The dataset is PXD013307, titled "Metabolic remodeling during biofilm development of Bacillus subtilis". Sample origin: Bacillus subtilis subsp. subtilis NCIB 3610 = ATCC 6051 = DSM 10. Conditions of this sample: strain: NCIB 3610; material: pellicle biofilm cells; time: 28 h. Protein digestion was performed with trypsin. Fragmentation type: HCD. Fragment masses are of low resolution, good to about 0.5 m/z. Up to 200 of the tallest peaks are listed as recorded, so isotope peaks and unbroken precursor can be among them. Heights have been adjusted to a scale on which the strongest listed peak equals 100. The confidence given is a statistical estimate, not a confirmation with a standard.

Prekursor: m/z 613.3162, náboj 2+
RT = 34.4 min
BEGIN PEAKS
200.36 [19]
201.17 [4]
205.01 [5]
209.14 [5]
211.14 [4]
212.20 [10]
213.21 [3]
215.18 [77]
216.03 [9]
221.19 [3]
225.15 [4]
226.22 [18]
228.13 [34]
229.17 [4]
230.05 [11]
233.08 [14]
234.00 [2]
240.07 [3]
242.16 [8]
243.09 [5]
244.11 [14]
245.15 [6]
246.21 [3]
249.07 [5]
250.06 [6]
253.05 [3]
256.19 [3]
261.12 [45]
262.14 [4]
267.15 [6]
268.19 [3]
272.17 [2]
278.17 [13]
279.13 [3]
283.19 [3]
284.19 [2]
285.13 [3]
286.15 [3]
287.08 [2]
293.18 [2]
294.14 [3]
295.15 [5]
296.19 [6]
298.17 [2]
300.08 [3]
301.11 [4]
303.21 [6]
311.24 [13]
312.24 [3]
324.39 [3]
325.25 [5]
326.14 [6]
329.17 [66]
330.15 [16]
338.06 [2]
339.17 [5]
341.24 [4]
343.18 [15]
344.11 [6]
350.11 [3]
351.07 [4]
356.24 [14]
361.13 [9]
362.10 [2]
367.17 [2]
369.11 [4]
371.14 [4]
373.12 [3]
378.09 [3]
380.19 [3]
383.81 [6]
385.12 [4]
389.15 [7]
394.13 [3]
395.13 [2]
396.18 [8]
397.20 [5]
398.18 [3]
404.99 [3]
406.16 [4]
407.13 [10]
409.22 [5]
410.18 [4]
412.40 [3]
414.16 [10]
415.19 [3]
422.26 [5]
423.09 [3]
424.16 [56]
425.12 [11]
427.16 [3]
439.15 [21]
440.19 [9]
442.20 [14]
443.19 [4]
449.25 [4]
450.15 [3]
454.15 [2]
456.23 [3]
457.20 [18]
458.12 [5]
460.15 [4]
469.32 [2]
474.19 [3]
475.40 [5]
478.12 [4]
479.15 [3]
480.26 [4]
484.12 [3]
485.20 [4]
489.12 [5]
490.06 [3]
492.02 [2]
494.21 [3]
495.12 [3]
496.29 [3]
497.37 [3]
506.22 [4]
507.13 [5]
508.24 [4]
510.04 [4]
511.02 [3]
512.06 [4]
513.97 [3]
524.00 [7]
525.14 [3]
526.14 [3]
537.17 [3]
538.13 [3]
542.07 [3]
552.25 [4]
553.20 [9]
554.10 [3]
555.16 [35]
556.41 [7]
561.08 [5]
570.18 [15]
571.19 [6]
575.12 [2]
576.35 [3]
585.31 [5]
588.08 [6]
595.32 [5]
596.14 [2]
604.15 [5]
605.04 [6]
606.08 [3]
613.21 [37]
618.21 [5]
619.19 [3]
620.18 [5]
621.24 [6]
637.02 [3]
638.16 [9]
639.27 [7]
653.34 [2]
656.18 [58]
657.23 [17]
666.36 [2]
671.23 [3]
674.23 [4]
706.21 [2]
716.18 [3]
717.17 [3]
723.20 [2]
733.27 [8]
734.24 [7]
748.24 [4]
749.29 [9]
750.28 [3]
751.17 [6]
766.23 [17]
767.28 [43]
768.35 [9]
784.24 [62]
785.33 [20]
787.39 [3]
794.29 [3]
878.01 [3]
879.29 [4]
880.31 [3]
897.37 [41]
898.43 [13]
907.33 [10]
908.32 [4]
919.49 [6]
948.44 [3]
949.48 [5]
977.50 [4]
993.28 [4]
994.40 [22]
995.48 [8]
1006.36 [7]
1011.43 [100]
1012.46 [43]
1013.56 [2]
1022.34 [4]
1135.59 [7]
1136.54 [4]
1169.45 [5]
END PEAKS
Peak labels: 261.12 [y2 +NK] | 424.16 [y3 +Y] | 555.16 [y4 +M] | 656.18 [y5 +T] | 784.24 [y6 +Q] | 897.37 [y7 +I] | 1011.43 [y8 +N] | 215.18 [b2 +TL] | 329.17 [b3 +N] | 442.20 [b4 +I] | 570.18 [b5 +Q] | 244.11 [y2-NH3] | 407.13 [y3-NH3] | 638.16 [y5-H2O] | 766.23 [y6-H2O] | 767.28 [y6-NH3] | 994.40 [y8-NH3] | 311.24 [b3-H2O] | 552.25 [b5-H2O] | 553.20 [b5-NH3] | 653.34 [b6-H2O] | 301.11 [a3] | 414.16 [a4] | 443.19 [b4 M+1] | 554.10 [b5-NH3 M+1] | 571.19 [b5 M+1] | 657.23 [y5 M+1] | 768.35 [y6-NH3 M+1] | 898.43 [y7 M+1] | 995.48 [y8-NH3 M+1] | 1012.46 [y8 M+1]
Sequence: TLNIQTMYNK
Conf.: 0.99
PTMs: none | Chemical formula: C53H88N14O17S | Theoretical neutral mass: 1224.6173 Da | Error: +0.5 ppm | Matched intensity: 48% | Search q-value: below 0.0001 | Species: Bacillus subtilis | Observed mass: 1224.618 Da | Order not fixed by the main ion series: T1-L2, N9-K10